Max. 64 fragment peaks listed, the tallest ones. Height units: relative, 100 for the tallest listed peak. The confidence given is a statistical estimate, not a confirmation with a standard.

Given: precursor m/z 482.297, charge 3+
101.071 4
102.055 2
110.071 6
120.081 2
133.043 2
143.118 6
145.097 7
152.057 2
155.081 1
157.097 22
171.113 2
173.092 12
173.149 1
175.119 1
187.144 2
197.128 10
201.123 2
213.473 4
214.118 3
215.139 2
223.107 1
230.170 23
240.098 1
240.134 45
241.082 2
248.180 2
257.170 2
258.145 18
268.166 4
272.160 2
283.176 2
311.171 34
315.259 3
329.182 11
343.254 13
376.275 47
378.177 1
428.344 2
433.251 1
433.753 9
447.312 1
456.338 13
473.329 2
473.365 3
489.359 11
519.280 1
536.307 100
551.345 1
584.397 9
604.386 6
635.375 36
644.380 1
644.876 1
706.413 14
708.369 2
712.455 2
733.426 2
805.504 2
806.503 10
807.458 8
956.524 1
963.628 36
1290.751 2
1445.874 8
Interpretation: [+229.1629]-LIQQEDIK[+229.1629]
Est. probability: 99%
Formula: C59[13C]8H115N13[15N]2O19 | Bonds covered: 7 of 7 | From protein: L-2-hydroxyglutarate dehydrogenase, mitochondrial (L2HGDH, Q9H9P8) | Species: Homo sapiens | Residues whose order the peaks leave open: none
Fragment ions:
y1 376.28
whole tag 230.17
b2 456.34
b1 343.25
y2 489.36
b3 584.40
y3 604.39
imm(Q) 101.07
a1 315.26
imm(E) 102.06
a2 428.34
b4 712.46
y4 733.43
b6 956.52

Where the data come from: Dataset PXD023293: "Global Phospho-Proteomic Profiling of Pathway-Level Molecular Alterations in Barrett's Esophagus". Species of origin: Homo sapiens. The sample: material: esophageal biopsy; multiplexed: Barrett's esophagus, paired adjacent normal and non-Barrett's control biopsies. Protein digestion was performed with trypsin. The measurements were made on Q Exactive HF-X. Fragments with a clear isotope pattern were recalculated as singly charged ions.